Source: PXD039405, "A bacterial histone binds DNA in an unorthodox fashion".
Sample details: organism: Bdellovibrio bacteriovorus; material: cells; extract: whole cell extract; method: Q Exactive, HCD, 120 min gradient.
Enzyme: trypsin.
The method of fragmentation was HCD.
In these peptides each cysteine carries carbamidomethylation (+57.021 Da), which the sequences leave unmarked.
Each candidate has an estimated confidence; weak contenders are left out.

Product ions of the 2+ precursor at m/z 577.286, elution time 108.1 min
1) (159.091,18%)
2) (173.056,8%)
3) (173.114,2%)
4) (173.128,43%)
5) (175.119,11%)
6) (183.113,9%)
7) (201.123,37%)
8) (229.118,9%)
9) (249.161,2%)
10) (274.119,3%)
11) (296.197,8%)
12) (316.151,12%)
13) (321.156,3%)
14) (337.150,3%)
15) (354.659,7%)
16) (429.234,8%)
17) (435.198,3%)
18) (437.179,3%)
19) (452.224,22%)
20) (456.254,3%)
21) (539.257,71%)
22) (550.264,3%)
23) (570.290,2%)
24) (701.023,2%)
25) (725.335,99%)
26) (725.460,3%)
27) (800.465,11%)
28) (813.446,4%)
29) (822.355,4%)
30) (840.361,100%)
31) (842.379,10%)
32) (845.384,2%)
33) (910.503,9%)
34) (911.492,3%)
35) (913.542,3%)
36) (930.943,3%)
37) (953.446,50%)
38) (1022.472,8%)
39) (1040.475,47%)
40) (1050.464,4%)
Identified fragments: {"imm W": 159.091, "a2": 173.128, "y1": 175.119, "b2-18": 183.113, "b2": 201.123, "int. LD": 229.118, "int. WS": 274.119, "b3-18": 296.197, "int. SLD": 316.151, "y2-17": 321.156, "y6-17^2+": 354.659, "b4": 429.234, "y4-17": 435.198, "y4": 452.224, "y5": 539.257, "y6": 725.335, "y7-18": 822.355, "y7": 840.361, "y8": 953.446, "y9-18": 1022.472, "y9": 1040.475}
Best match: LSLDWSGGYR
Est. probability: 0.99
Mods: none | Formula: C52H76N14O16 | Intensity explained: 87% | Backbone bonds with an ion: 7 of 9 | Protein: Alginate export domain-containing protein (B9G79_02685, A0A1Z3N565) | Protein positions: 24-33 | Organism: Bdellovibrio bacteriovorus | Cleavage: one end was not made by the enzyme